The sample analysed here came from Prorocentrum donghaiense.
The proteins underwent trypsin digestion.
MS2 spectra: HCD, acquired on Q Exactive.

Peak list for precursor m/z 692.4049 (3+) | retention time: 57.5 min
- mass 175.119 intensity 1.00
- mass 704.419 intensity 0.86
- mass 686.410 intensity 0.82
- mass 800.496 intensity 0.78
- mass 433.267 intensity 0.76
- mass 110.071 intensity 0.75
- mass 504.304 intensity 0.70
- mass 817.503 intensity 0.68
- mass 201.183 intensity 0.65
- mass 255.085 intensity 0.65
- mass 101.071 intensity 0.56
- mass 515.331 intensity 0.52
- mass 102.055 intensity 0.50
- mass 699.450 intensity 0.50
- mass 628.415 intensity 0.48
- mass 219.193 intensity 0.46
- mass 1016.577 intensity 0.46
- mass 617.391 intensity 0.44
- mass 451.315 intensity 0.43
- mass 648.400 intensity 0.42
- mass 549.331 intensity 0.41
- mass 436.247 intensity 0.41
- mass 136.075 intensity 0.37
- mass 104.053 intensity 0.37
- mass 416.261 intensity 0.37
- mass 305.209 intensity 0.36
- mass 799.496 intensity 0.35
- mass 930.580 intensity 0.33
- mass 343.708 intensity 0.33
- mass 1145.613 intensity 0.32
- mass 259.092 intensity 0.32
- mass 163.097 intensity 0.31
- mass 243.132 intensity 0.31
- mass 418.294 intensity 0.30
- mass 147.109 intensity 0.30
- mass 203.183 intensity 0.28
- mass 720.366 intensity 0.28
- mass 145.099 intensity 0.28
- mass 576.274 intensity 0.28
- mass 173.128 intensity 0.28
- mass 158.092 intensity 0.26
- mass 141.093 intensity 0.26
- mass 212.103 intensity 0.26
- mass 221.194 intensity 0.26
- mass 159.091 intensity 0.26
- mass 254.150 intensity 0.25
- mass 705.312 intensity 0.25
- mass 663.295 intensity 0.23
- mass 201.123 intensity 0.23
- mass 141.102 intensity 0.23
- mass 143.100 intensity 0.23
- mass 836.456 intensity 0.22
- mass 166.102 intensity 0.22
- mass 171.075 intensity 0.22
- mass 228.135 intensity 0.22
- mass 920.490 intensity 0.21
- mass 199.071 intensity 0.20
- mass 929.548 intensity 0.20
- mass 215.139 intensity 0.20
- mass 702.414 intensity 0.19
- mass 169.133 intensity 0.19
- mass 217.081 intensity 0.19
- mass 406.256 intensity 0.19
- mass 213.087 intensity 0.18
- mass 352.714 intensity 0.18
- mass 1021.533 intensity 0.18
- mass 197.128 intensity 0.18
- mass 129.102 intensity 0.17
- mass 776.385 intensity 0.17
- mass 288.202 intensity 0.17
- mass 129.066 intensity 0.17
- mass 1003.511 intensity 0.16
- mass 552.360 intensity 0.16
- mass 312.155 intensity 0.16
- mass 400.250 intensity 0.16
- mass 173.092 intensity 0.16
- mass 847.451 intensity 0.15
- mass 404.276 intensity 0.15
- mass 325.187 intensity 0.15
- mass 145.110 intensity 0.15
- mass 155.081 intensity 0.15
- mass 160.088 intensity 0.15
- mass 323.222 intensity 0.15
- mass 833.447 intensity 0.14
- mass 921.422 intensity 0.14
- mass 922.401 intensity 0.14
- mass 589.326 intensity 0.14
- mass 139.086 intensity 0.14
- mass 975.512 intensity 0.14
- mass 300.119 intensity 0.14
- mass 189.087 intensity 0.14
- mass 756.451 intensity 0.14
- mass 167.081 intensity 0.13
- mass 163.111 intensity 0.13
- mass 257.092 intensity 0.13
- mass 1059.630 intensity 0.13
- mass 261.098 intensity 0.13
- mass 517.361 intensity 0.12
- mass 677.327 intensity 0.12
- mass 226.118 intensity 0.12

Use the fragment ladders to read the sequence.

A neutral mass of 2074.193 Da follows from the precursor at m/z 692.4049 with charge 3+.

We read the y series from the C-terminus, starting from water plus a proton (19.018):
y1 175.119: +156.101 = R
y2 288.202: +113.083 = L/I
y3 416.261: +128.059 = Q
y4 515.331: +99.070 = V
y5 628.415: +113.084 = L/I
y6 699.450: +71.035 = A
y7 800.496: +101.046 = T
y8 929.548: +129.052 = E
y9 1016.577: +87.029 = S
y10 1145.613: +129.036 = E
From the final y ion to the full peptide (MH+): 929.59 = an open gap

b-ion ladder, read starting at the N-terminus, from a single proton (1.007):
b1 433.267: +432.260 = Q with the terminal +304.21
b2 504.304: +71.037 = A
b3 617.391: +113.087 = L/I
b4 704.419: +87.028 = S
b5 817.503: +113.084 = L/I
b6 930.580: +113.077 = L/I
b7 1059.630: +129.050 = E

(itraq8)-QALSILESETALVQLR matches; calculated mass 2074.194 Da. Telling L from I takes more than these masses.

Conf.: secure
Fragment assignments: {"101.071": "imm. Q", "102.055": "imm. E", "158.092": "y1-NH3", "175.119": "y1", "288.202": "y2", "305.209": "intact tag", "416.261": "y3", "433.267": "b1", "504.304": "b2", "515.331": "y4", "617.391": "b3", "628.415": "y5", "686.410": "prec-H2O^3", "699.450": "y6", "704.419": "b4", "799.496": "b5-H2O", "800.496": "y7", "817.503": "b5", "929.548": "y8", "930.580": "b6", "1016.577": "y9", "1059.630": "b7", "1145.613": "y10"}